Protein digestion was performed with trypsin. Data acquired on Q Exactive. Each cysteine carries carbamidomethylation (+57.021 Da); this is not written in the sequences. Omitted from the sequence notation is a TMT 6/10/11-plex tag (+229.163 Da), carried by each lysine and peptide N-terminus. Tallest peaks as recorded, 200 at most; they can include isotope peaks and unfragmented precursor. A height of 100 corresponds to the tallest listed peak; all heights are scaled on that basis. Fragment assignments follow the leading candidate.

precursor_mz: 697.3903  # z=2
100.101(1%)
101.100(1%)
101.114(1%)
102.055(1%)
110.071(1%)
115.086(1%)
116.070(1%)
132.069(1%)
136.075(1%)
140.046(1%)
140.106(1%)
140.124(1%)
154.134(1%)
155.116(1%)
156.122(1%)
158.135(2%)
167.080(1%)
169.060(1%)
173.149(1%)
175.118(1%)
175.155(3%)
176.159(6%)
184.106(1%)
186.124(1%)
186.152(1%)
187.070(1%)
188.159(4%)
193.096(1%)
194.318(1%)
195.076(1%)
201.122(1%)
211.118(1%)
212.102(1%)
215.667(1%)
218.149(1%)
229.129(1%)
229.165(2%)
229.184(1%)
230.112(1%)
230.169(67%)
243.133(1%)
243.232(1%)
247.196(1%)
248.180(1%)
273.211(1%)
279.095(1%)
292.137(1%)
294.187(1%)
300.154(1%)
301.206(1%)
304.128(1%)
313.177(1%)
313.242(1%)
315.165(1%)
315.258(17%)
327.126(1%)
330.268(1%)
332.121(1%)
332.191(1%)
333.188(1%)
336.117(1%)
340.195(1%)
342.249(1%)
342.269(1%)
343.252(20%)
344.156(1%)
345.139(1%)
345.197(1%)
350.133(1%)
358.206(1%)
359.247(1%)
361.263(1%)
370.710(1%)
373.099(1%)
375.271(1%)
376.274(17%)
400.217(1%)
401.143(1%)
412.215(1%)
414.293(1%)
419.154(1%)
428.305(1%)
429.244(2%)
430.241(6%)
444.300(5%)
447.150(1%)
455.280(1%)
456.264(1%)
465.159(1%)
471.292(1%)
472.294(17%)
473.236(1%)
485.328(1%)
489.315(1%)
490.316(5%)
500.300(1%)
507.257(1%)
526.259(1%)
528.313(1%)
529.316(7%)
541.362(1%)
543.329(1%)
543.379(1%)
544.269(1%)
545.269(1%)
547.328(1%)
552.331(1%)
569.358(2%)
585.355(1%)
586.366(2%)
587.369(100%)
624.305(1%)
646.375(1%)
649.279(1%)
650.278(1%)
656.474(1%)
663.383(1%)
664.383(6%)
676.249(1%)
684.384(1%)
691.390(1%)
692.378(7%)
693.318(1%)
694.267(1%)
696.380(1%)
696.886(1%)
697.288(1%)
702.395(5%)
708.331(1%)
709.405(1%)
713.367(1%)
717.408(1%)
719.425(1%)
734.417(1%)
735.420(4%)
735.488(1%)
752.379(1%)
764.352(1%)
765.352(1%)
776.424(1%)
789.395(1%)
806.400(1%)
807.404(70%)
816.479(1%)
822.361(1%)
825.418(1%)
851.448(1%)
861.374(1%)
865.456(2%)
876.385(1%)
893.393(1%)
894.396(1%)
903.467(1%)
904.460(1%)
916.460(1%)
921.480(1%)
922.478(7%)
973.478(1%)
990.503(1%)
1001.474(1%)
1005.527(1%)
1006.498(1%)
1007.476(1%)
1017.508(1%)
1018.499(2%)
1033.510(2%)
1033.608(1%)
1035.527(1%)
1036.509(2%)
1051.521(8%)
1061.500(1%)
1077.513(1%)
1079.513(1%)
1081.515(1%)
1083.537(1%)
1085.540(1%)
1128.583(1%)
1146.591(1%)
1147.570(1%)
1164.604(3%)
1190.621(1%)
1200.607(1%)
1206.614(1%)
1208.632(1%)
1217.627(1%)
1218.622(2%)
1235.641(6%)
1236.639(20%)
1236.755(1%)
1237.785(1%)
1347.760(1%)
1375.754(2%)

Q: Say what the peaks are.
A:
102.055 → imm E
136.075 → imm Y
169.060 → internal EG-H2O
184.106 → internal PN-CO
187.070 → internal EG
212.102 → internal PN
230.169 → whole tag
279.095 → internal YD
315.258 → a1
327.126 → internal DPN
332.121 → internal EGY-H2O
336.117 → internal GYD
343.252 → b1
350.133 → internal EGY
359.247 → y1-NH3
376.274 → y1
444.300 → a2
465.159 → internal EGYD
472.294 → b2
490.316 → y2
526.259 → y7^2+
529.316 → b3
569.358 → y3-H2O
587.369 → y3
664.383 → a4
684.384 → y4-H2O
692.378 → b4
702.395 → y4
789.395 → b5-H2O
807.404 → b5
865.456 → y5
904.460 → b6
922.478 → y6
990.503 → a7
1001.474 → b7-NH3
1018.499 → b7
1033.510 → y7-H2O
1051.521 → y7

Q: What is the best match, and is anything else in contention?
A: IEGYDPNK (firm, 99%)

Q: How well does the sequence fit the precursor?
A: The error is +0.4 ppm, given a calculated m/z of 697.3900.